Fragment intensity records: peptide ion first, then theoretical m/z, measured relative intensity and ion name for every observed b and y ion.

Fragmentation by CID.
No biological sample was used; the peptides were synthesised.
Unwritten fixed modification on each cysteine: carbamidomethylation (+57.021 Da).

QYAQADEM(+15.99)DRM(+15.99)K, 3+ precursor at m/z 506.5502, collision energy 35
147.113|0.4 [y1+]; 225.628|24.5 [y3++]; 283.142|0.9 [y4++]
292.129|4.4 [b2+]; 294.148|1.1 [y2+]; 356.659|11.5 [y5++]
363.166|8.9 [b3+]; 421.181|100.0 [y6++]; 450.249|11.9 [y3+]
491.225|4.4 [b4+]; 514.213|69.0 [y8++]; 562.262|0.9 [b5+]
565.276|2.2 [y4+]; 578.242|43.6 [y9++]; 613.761|91.0 [y10++]
677.289|13.5 [b6+]; 686.269|15.5 [b11++]; 695.292|7.9 [y11++]
712.312|1.6 [y5+]; 806.332|0.6 [b7+]; 841.354|1.2 [y6+]
953.367|0.1 [b8+]; 956.381|0.1 [y7+]; 1027.418|0.2 [y8+]
1068.394|0.5 [b9+]; 1155.477|0.1 [y9+]

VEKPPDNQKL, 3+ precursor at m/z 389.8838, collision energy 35
132.102|1.0 [y1+]; 227.637|0.1 [b4++]; 229.118|13.0 [b2+]
251.653|0.2 [y4++]; 260.197|0.7 [y2+]; 276.163|0.1 [b5++]
333.676|6.1 [b6++]; 357.213|0.5 [b3+]; 357.693|0.5 [y6++]
388.255|0.1 [y3+]; 406.219|5.7 [y7++]; 454.266|0.5 [b4+]
470.267|100.0 [y8++]; 502.298|4.8 [y4+]; 518.775|2.5 [b9++]
534.788|66.0 [y9++]; 617.325|0.9 [y5+]; 666.346|0.3 [b6+]
714.378|0.7 [y6+]; 780.389|0.1 [b7+]; 811.431|8.2 [y7+]
908.447|0.5 [b8+]

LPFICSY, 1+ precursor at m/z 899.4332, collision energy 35
269.113|0.2 [y2+]; 358.213|31.4 [b3+]; 429.144|8.5 [y3+]
471.297|28.9 [b4+]; 542.228|3.3 [y4+]; 631.327|22.4 [b5+]
689.296|4.6 [y5+]; 718.359|9.7 [b6+]; 786.349|100.0 [y6+]

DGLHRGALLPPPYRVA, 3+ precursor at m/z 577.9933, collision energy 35
173.056|0.1 [b2+]; 173.116|0.1 [y3++]; 189.123|0.1 [y2+]
212.103|0.4 [b4++]; 286.140|0.4 [b3+]; 290.154|0.1 [b5++]
303.174|2.4 [y5++]; 318.664|0.7 [b6++]; 345.224|0.7 [y3+]
351.700|12.0 [y6++]; 354.183|2.5 [b7++]; 400.227|100.0 [y7++]
410.725|16.1 [b8++]; 423.199|1.2 [b4+]; 456.769|3.8 [y8++]
467.267|85.5 [b9++]; 508.288|1.8 [y4+]; 513.311|1.9 [y9++]
515.793|21.1 [b10++]; 548.829|12.4 [y10++]; 564.320|6.9 [b11++]
605.341|10.0 [y5+]; 636.321|1.2 [b6+]; 655.391|1.3 [y12++]
694.378|1.8 [b13++]; 702.393|19.5 [y6+]; 707.358|2.4 [b7+]
723.920|2.6 [y13++]; 772.428|1.6 [b14++]; 780.462|0.2 [y14++]
799.446|44.0 [y7+]; 820.442|5.1 [b8+]; 912.530|1.4 [y8+]
933.526|37.6 [b9+]; 1025.614|0.2 [y9+]; 1030.579|0.4 [b10+]
1153.673|0.1 [y11+]; 1224.685|0.1 [b12+]; 1387.748|0.1 [b13+]

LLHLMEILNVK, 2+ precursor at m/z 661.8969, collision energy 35
227.175|0.7 [b2+]; 246.181|1.7 [y2+]; 293.700|0.1 [y5++]
358.221|0.2 [y6++]; 360.224|10.5 [y3+]; 364.234|26.7 [b3+]
423.741|0.2 [y7++]; 425.746|0.2 [b7++]; 473.308|8.1 [y4+]
477.318|13.0 [b4+]; 480.283|0.3 [y8++]; 482.288|1.0 [b8++]
539.310|0.9 [b9++]; 548.813|100.0 [y9++]; 586.392|8.6 [y5+]
588.844|2.3 [b10++]; 605.355|12.6 [y10++]; 608.359|9.8 [b5+]
715.435|16.1 [y6+]; 737.401|8.1 [b6+]; 846.475|49.5 [y7+]
850.486|10.0 [b7+]; 959.559|37.7 [y8+]; 963.570|13.5 [b8+]
1077.613|4.9 [b9+]; 1096.618|7.9 [y9+]; 1176.681|4.9 [b10+]
1209.702|0.2 [y10+]

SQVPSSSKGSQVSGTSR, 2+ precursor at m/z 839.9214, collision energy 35
262.151|0.3 [y2+]; 315.166|2.8 [b3+]; 363.199|0.5 [y3+]
401.209|0.1 [b8++]; 412.219|0.3 [b4+]; 420.220|1.5 [y4+]
429.719|0.1 [b9++]; 439.720|0.1 [y9++]; 473.235|0.3 [b10++]
499.251|0.1 [b5+]; 503.767|0.5 [y10++]; 507.252|6.4 [y5+]
537.265|0.1 [b11++]; 547.283|0.2 [y11++]; 586.283|1.1 [b6+]
590.799|3.0 [y12++]; 606.321|2.8 [y6+]; 630.315|0.3 [b13++]
634.315|3.3 [y13++]; 658.826|1.3 [b14++]; 682.842|100.0 [y14++]
709.350|0.1 [b15++]; 732.376|22.8 [y15++]; 734.379|3.3 [y7+]
752.866|0.2 [b16++]; 796.405|1.1 [y16++]; 801.410|1.8 [b8+]
821.411|9.0 [y8+]; 858.432|3.2 [b9+]; 878.433|20.8 [y9+]
945.464|2.2 [b10+]; 1006.528|5.1 [y10+]; 1073.522|0.7 [b11+]
1093.560|7.2 [y11+]; 1172.591|2.9 [b12+]; 1180.592|3.4 [y12+]
1259.623|1.5 [b13+]; 1267.624|3.7 [y13+]; 1316.644|0.6 [b14+]
1364.676|37.9 [y14+]; 1417.692|0.4 [b15+]; 1463.745|2.5 [y15+]
1504.724|0.4 [b16+]

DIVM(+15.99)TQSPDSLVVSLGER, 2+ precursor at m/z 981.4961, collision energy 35
304.162|1.0 [y2+]; 328.187|2.2 [b3+]; 361.183|21.2 [y3+]
474.267|9.5 [y4+]; 475.222|11.0 [b4+]; 480.280|0.2 [y9++]
561.299|90.4 [y5+]; 576.270|8.9 [b5+]; 586.320|0.9 [y11++]
660.367|57.6 [y6+]; 693.865|0.8 [y13++]; 704.328|10.6 [b6+]
744.389|1.9 [y14++]; 759.436|30.3 [y7+]; 791.360|30.8 [b7+]
817.906|28.4 [y15++]; 867.441|30.0 [y16++]; 872.520|8.0 [y8+]
888.413|1.3 [b8+]; 923.983|1.8 [y17++]; 959.552|15.2 [y9+]
1003.440|2.2 [b9+]; 1074.579|6.0 [y10+]; 1090.472|4.6 [b10+]
1171.632|100.0 [y11+]; 1203.556|11.4 [b11+]; 1258.664|86.7 [y12+]
1302.625|25.5 [b12+]; 1386.722|14.1 [y13+]; 1401.693|44.6 [b13+]
1487.770|18.8 [y14+]; 1488.725|13.2 [b14+]; 1601.809|10.3 [b15+]
1634.805|4.0 [y15+]; 1658.831|1.4 [b16+]; 1733.874|0.6 [y16+]
1787.873|3.4 [b17+]

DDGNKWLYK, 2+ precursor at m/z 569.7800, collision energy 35
231.061|3.3 [b2+]; 288.083|1.4 [b3+]; 305.173|0.1 [y4++]
310.176|19.9 [y2+]; 358.654|0.3 [b6++]; 369.221|0.8 [y5++]
402.126|3.7 [b4+]; 415.196|0.8 [b7++]; 423.260|8.7 [y3+]
426.242|2.0 [y6++]; 454.753|100.0 [y7++]; 512.267|62.7 [y8++]
530.221|6.2 [b5+]; 609.340|18.5 [y4+]; 716.300|4.7 [b6+]
737.434|8.6 [y5+]; 829.384|15.6 [b7+]; 851.477|2.3 [y6+]
908.499|5.7 [y7+]; 992.447|13.5 [b8+]; 1023.526|0.1 [y8+]